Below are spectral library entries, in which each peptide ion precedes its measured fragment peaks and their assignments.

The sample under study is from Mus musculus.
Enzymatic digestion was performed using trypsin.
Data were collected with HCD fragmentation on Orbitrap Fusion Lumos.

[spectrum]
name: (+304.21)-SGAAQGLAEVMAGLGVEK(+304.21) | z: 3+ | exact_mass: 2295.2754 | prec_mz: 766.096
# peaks
101.0710 <4> imm Q
101.5905 <4>
101.9282 <4>
104.1068 <16>
104.8089 <4>
107.6588 <4>
110.2906 <4>
120.0809 <15>
125.5416 <5>
135.9060 <5>
136.0757 <10>
137.8974 <4>
140.8116 <5>
142.5808 <5>
159.0915 <6>
159.6188 <6>
163.5052 <6>
171.1121 <7>
175.0340 <7>
175.1187 <10>
178.0529 <5>
178.2609 <100>
178.2687 <10>
184.0732 <17>
201.0869 <22>
203.1559 <5>
210.0256 <7>
226.1173 <7>
227.1026 <6>
228.1337 <7> int(GLG)
230.1701 <19>
265.2583 <7>
275.1222 <8>
300.1550 <7> int(AEV)
305.2142 <12> tag ion
360.2045 <11>
388.2872 <12>
388.7148 <83>
445.2569 <54>
451.3196 <67> y(1)
480.7752 <93>
480.8111 <8>
507.2935 <10>
508.3427 <25>
520.3042 <9> b(3)
536.2923 <9>
545.2974 <46>
548.3749 <8>
562.3542 <8> y(2)-18
580.3635 <50> y(2)
591.3428 <17> b(4)
594.8319 <22>
620.3771 <21>
679.4301 <17> y(3)
691.3915 <7>
719.4018 <25> b(5)
736.4521 <57> y(4)
776.4211 <56> b(6)
822.9738 <11>
834.4681 <12>
882.4872 <10>
889.5089 <33> b(7)
906.5575 <20> y(6)
960.5435 <16> b(8)
977.5851 <8>
1089.5834 <26> b(9)
1096.5704 <8>
1189.6643 <11>
1617.1097 <9>
Probability correct: 90%

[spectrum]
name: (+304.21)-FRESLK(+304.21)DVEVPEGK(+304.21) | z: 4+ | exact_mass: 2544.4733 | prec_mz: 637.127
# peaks
136.0759 <4>
173.1287 <4> int(SL-28)
178.2619 <8>
199.1081 <15> int(PE-28)
201.1240 <3> int(SL)
210.0255 <10>
212.1029 <3>
227.1029 <12> int(PE)
230.1706 <15>
232.1772 <7>
305.2149 <11> tag ion
367.7224 <50> y(4)^2+
388.2883 <8>
404.2184 <12> b(4)-17^2+
404.2836 <9>
408.2223 <3>
419.2578 <3>
451.3208 <28> y(1)
471.6346 <3>
495.2937 <3>
495.6297 <62> b(7)^3+
497.2588 <3>
508.3425 <60> y(2)
514.2418 <9>
522.3584 <27>
523.2475 <3>
528.6530 <6> b(8)^3+
562.3353 <15>
566.3264 <11>
571.3338 <4>
571.6669 <83> b(9)^3+
574.3041 <5>
576.3107 <5>
580.3194 <3>
581.2597 <3>
595.3585 <18>
604.6901 <29> b(10)^3+
609.3701 <4>
615.7708 <3>
615.8629 <7>
619.3759 <11> y(3)-18
628.8533 <9>
661.2757 <4>
662.8730 <9>
663.3735 <11>
665.8820 <6>
677.8743 <3>
680.0546 <8> b(12)^3+
685.4230 <7> b(6)^2+
692.3965 <4>
698.4183 <4>
712.9078 <3>
716.3105 <6>
716.4246 <3> y(4)-18
733.4337 <3>
734.4380 <100> y(4)
742.9417 <25> b(7)^2+
763.4349 <3>
763.9377 <4>
772.7809 <3>
776.9290 <11>
777.4319 <15>
777.9319 <16>
779.9394 <8>
790.1179 <4>
791.4375 <4>
792.4835 <8>
795.7893 <16>
796.1224 <35>
805.4743 <6>
807.4302 <4> b(4)-17
812.4684 <5>
812.9658 <6>
815.3802 <7>
815.4747 <3>
816.3831 <8>
826.4637 <7>
826.9648 <10>
829.4748 <5>
833.5081 <9> y(5)
842.9998 <12>
848.4828 <6> b(9)-17^2+
856.4987 <3>
856.9969 <69> b(9)^2+
875.9805 <3>
877.4709 <8>
878.4763 <9>
892.5343 <8>
906.5312 <20> b(10)^2+
944.4389 <7>
1026.4789 <3>
1027.4799 <9>
1061.6190 <10> y(7)
1104.6234 <4>
1105.0991 <3>
1113.1150 <9>
1119.1268 <8>
1553.8525 <4>
1554.8660 <4>
1652.9244 <4>
Probability correct: 99%

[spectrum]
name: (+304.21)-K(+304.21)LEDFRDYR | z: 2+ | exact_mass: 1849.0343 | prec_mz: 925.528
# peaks
102.8906 <3>
104.1069 <4>
107.1526 <3>
109.6970 <2>
121.3296 <3>
136.0758 <4> imm Y
138.4055 <3>
146.3360 <3>
158.0282 <4>
167.5966 <4>
175.1184 <12> y(1)
178.0531 <5>
178.2535 <7>
178.2629 <46>
208.1570 <4>
210.0258 <10>
222.6727 <4>
227.4358 <4>
230.1698 <7>
240.1336 <4>
305.2134 <8> tag ion
323.2259 <19>
338.1820 <100> y(2)
425.2393 <40>
427.2352 <9>
453.2087 <7> y(3)
457.2112 <76>
459.2073 <67>
461.2064 <6>
514.2325 <6>
516.2310 <8>
600.2775 <10>
671.7408 <6>
696.1111 <5>
696.3459 <8>
697.8115 <5>
737.5167 <5> b(1)
739.3578 <10> y(5)-17
756.3749 <23> y(5)
838.9673 <11>
847.4730 <13>
847.9741 <26>
896.0161 <27>
905.0151 <13>
908.5112 <5>
909.0026 <8>
917.0214 <38> parent-17^2+
917.5137 <52>
979.6396 <6> b(3)
1094.6729 <23> b(4)
1134.9641 <5>
1441.8795 <5>
1513.8722 <27>
1537.8086 <8>
1634.8694 <7>
1635.8837 <9>
1660.8837 <5>
1676.8953 <11>
1677.9048 <15>
1694.9257 <9>
1695.9276 <12>
1729.9747 <5>
1828.9795 <5>
Probability correct: 99%